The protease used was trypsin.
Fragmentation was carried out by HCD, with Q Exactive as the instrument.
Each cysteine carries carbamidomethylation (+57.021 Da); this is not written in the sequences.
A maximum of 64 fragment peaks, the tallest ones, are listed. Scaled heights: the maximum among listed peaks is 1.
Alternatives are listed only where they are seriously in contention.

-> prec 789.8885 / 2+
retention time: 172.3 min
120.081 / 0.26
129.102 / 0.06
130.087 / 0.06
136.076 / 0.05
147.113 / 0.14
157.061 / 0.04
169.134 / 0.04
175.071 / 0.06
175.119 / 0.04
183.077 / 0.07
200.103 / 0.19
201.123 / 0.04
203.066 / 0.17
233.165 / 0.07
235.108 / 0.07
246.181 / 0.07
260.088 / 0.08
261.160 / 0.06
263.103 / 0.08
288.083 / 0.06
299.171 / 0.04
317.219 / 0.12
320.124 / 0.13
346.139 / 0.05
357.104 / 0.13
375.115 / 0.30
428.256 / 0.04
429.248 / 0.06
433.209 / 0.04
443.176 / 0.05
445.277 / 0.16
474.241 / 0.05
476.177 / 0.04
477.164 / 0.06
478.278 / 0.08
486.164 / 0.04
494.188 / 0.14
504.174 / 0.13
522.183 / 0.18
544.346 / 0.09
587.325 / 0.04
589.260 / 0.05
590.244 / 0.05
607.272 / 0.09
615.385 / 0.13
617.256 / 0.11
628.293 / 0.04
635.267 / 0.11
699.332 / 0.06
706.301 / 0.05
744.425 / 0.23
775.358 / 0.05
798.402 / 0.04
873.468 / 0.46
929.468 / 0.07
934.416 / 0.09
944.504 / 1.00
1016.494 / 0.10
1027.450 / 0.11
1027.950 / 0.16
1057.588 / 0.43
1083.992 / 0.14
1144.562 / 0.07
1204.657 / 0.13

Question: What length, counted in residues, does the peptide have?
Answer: It contains 15 residues.

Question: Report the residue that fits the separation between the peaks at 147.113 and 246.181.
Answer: The observed gap, 99.068, agrees with the residue mass of valine (V), 99.068.

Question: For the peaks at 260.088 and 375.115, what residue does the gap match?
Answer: Delta = 115.027; match: aspartate (D) (residue mass 115.027).

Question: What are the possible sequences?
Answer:
* SDGDFLAEEAVQAVK: confident, 99%

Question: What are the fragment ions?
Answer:
* 147.11 = y1
* 246.18 = y2
* 317.22 = y3
* 445.28 = y4
* 544.35 = y5
* 615.39 = y6
* 744.43 = y7
* 873.47 = y8
* 944.50 = y9
* 1057.59 = y10
* 1204.66 = y11
* 203.07 = b2
* 260.09 = b3
* 375.12 = b4
* 522.18 = b5
* 635.27 = b6
* 706.30 = b7
* 129.10 = y1-H2O
* 130.09 = y1-NH3
* 357.10 = b4-H2O
* 504.17 = b5-H2O
* 617.26 = b6-H2O
* 175.07 = a2
* 494.19 = a5
* 607.27 = a6
* 200.10 = int(QA)
* 233.17 = int(FL-CO)
* 235.11 = int(DF-CO)
* 261.16 = int(FL)
* 263.10 = int(DF)
* 288.08 = int(DGD)
* 299.17 = int(AVQ)
* 320.12 = int(GDF)
* 433.21 = int(GDFL)
* 120.08 = imm. F

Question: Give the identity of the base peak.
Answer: Assignment for m/z 944.504: y9, i.e. the last 9 residues (AEEAVQAVK), charge 1+.